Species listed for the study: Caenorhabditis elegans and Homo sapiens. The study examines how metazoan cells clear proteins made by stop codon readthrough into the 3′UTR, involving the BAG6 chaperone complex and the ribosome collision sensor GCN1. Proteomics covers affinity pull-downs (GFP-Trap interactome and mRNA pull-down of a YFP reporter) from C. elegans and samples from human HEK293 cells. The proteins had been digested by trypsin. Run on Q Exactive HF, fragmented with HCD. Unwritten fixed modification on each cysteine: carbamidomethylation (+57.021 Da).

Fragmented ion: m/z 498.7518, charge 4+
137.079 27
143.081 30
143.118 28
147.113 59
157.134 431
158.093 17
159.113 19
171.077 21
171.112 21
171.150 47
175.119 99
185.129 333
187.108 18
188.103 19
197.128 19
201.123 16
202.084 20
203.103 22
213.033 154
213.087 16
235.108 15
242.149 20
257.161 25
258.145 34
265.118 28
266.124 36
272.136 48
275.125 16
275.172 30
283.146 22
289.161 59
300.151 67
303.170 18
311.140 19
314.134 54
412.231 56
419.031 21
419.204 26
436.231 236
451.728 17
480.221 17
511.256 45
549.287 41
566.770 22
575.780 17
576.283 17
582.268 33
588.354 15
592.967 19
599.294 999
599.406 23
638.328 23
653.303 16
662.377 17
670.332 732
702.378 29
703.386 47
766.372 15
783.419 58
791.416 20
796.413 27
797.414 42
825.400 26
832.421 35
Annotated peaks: 147.113 y1 | 188.103 a2 | 257.161 y2-H2O | 258.145 y2-NH3 | 275.172 y2 | 412.231 y3 | 451.728 y7-H2O++ | 511.256 y8++ | 549.287 y4 | 566.770 y9-H2O++ | 575.780 y9++ | 576.283 y9++ 13C | 592.967 y14+++ | 662.377 y5 | 791.416 y6 | 825.400 b7-NH3
Sequence: NTLRLDEETEELHHQK - strong
Error: +3.6 ppm
Protein's organism: Caenorhabditis elegans
Observed mass: 1990.978 Da
Order not fixed by the main ion series: N1-T2, L3-E7, T9-E10